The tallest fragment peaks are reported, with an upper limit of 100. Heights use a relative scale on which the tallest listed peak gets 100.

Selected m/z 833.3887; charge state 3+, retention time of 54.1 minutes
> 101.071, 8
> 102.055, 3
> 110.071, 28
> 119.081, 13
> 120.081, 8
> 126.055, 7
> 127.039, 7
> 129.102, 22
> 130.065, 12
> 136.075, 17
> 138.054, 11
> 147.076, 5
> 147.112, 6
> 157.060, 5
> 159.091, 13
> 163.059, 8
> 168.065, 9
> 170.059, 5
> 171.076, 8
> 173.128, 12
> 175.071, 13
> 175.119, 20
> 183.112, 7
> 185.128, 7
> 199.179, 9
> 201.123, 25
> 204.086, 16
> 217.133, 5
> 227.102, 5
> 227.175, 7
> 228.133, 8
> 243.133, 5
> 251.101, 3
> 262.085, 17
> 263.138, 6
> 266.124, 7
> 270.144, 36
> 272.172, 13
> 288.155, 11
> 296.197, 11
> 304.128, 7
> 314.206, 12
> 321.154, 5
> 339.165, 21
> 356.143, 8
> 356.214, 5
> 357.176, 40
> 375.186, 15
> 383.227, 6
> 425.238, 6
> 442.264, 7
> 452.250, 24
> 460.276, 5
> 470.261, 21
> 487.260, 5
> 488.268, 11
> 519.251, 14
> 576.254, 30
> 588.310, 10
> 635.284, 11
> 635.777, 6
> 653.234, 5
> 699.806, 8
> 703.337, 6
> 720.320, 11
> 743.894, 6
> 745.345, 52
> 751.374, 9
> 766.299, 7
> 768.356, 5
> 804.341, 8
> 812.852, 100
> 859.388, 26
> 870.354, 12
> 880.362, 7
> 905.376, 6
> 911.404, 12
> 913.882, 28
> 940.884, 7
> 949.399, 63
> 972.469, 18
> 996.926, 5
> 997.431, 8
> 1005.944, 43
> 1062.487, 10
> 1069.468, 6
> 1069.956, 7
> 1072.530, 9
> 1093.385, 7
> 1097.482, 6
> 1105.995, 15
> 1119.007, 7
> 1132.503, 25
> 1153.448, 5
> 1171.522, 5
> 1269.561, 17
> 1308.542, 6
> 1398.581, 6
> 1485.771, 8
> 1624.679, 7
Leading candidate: SSISLIASDPEEHC[+57.0215]LNPENTER [99%]
Mods: carbamidomethylation on C14 | Molecular formula: C102H164N30O41S | Error: +2.1 ppm | Bond coverage: 15 of 21 | Residues the ladder does not order: S8-D9, P10-E11, P17-E18, N19-E21
Peaks accounted for:
Imm-E	102.055
Imm-H	110.071
a2	147.076
b2-H2O	157.060
SI-CO internal	173.128
b2	175.071
y1	175.119
SI-H2O internal	183.112
IA internal	185.128
LI-CO internal	199.179
SI internal	201.123
PE internal	227.102
LI internal	227.175
LN internal	228.133
b3-H2O	270.144
b3	288.155
ISL-H2O internal	296.197
ISL internal	314.206
PEE internal	356.143
b4-H2O	357.176
b4	375.186
a5	460.276
b5-H2O	470.261
b5	488.268
y4	519.251
y10++	635.284
PEEHC[+57.0215] internal	653.234
y11++	699.806
y6	745.345
y13-NH3++	804.341
y13++	812.852
y7	859.388
y15-NH3++	905.376
y15++	913.882
y16-NH3++	940.884
y16++	949.399
y8	972.469
y17-NH3++	997.431
y17++	1005.944
y18++	1062.487
y19-NH3++	1097.482
y19++	1105.995
y9	1132.503
y10	1269.561

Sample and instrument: In terms of species, the sample is from Homo sapiens. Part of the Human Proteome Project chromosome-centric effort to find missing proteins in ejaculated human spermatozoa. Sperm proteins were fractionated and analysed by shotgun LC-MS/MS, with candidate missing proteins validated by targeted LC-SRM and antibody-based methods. Digestion: trypsin. The fragmentation method was HCD.